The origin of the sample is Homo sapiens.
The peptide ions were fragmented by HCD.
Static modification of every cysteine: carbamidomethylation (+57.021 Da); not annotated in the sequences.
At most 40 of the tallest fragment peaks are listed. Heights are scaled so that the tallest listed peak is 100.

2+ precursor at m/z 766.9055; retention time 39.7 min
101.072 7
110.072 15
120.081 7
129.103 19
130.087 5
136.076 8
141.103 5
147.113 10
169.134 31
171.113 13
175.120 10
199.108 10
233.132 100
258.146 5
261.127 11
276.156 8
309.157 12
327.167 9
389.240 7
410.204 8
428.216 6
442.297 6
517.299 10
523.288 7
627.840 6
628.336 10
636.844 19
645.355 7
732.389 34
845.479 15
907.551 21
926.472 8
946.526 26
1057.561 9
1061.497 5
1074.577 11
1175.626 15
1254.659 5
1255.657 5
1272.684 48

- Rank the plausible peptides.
    M[+15.9949]LPTQTISQGAIEK	99%

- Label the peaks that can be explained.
  101.072 [immonium Q], 129.103 [y1-H2O], 130.087 [y1-NH3], 147.113 [y1], 171.113 [int(PT-CO)], 199.108 [int(PT)], 233.132 [a2], 258.146 [y2-H2O], 261.127 [b2], 276.156 [y2], 309.157 [int(PTQ-H2O)], 327.167 [int(PTQ)], 389.240 [y3], 428.216 [int(PTQT)], 517.299 [y5], 523.288 [b5-CH4SO], 627.840 [y12-H2O++], 628.336 [y6-NH3], 636.844 [y12++], 645.355 [y6], 732.389 [y7], 845.479 [y8], 946.526 [y9], 1057.561 [y10-NH3], 1074.577 [y10], 1175.626 [y11], 1254.659 [y12-H2O], 1255.657 [y12-NH3], 1272.684 [y12]